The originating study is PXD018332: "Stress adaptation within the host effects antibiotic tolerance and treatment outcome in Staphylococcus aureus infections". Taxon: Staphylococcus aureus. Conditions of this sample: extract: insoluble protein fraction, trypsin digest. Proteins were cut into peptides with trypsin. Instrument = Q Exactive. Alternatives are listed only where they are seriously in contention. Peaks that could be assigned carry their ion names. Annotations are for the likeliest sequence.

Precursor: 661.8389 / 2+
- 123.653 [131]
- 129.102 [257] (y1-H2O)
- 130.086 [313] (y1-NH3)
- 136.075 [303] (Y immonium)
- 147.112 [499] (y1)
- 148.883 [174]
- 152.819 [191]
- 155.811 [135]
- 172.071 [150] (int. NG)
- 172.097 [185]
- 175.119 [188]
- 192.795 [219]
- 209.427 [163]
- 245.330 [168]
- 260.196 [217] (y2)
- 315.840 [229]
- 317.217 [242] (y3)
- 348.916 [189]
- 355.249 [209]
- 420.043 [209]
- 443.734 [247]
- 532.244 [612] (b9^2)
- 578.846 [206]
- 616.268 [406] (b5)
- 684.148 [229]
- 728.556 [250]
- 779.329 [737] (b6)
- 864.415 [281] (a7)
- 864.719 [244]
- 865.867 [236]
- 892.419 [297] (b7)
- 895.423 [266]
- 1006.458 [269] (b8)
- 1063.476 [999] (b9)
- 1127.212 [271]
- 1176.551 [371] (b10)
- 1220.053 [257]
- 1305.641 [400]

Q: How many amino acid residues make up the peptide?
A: A total of 11 residues.

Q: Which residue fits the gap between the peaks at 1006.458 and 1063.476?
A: Observed 57.018, residue mass 57.021, matched to glycine (G).

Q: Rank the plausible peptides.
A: {"RNDTEYINGIK": 0.99}

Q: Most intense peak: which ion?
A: The peak at m/z 1063.476 is assigned to b9, which represents the first 9 residues (RNDTEYING), charge 1+.

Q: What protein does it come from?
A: CDP-glycerol:poly(Glycerophosphate) glycerophosphotransferase (tagF_2, A0A8G2I0V2), residues 194 to 204; it is shared, with other genes numbering 11.